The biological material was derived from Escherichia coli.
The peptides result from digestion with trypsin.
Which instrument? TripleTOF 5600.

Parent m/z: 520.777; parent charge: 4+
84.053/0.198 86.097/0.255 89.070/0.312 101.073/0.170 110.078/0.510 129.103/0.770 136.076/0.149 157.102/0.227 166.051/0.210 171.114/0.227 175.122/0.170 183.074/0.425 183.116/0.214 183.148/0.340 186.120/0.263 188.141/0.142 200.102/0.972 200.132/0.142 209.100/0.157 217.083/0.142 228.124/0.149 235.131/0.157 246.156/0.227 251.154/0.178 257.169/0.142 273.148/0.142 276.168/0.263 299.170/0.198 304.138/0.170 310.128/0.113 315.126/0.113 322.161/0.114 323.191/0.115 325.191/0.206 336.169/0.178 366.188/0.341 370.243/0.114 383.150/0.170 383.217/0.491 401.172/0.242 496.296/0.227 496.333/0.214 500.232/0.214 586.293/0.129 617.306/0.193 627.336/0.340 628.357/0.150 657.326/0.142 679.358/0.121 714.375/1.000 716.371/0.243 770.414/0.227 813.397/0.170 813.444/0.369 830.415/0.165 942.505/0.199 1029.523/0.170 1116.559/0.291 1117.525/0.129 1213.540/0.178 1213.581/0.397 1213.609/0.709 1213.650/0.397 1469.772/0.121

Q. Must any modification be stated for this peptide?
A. No, nothing to report.

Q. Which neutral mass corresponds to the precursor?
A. Take the m/z, subtract 1.00728, multiply what remains by 4, and you get 2079.079 Da.

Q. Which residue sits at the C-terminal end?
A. It is arginine (R).

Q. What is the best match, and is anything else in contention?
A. AQVAQIAGKPSSEVSMIHAR
Confidence: very strong
Runners-up: none in contention

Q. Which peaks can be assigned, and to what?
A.
86.097,imm. L/I
175.122,y1
183.074,b2-NH3
200.102,b2
246.156,y2
299.170,b3
366.188,y3-NH3
383.217,y3
401.172,int PSSE
496.296,y4
627.336,y5
714.375,y6
813.444,y7
942.505,y8
1029.523,y9
1116.559,y10
1213.609,y11
1469.772,y14

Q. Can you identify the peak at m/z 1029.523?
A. m/z 1029.523 = y9; the last 9 residues (SEVSMIHAR), charge 1+.